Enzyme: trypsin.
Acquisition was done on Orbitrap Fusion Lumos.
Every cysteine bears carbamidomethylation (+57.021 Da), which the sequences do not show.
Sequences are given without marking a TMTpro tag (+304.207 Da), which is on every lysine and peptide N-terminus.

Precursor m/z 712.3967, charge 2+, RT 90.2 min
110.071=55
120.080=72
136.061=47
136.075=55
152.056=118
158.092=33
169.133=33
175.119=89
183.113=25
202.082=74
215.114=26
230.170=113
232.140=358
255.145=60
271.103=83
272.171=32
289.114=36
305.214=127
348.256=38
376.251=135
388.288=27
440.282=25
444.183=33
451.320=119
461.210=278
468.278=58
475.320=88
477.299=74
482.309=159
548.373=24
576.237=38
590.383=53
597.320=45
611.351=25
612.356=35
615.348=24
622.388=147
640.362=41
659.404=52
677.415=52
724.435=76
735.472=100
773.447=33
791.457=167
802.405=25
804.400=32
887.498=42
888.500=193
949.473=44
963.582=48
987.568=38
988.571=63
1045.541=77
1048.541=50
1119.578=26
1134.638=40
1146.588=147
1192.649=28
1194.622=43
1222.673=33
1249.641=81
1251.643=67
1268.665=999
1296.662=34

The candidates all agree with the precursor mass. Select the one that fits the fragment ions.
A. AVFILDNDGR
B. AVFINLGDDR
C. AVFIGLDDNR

Final answer: A, AVFILDNDGR. Ion matches (b and y): 13 for A, 9 for B and 8 for C.

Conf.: confident, 99%
Assignments: {"imm F": 120.08, "y1-NH3": 158.09, "y1": 175.12, "y2-NH3": 215.11, "y2": 232.14, "tag ion": 305.21, "a1": 348.26, "b1": 376.25, "y4-NH3": 444.18, "y4": 461.21, "b2": 475.32, "y5": 576.24, "b3": 622.39, "b4": 735.47, "y7": 802.41, "y8": 949.47, "b6": 963.58, "y9": 1048.54, "b8": 1192.65}
Probable co-eluting peptide: ATISNPVTGALETVHYR, 3+, precursor 711.73. Ions: b2 477.30, b3 590.38, b4 677.42, b5 791.46, y6 804.40, y9 1045.54, y10 1146.59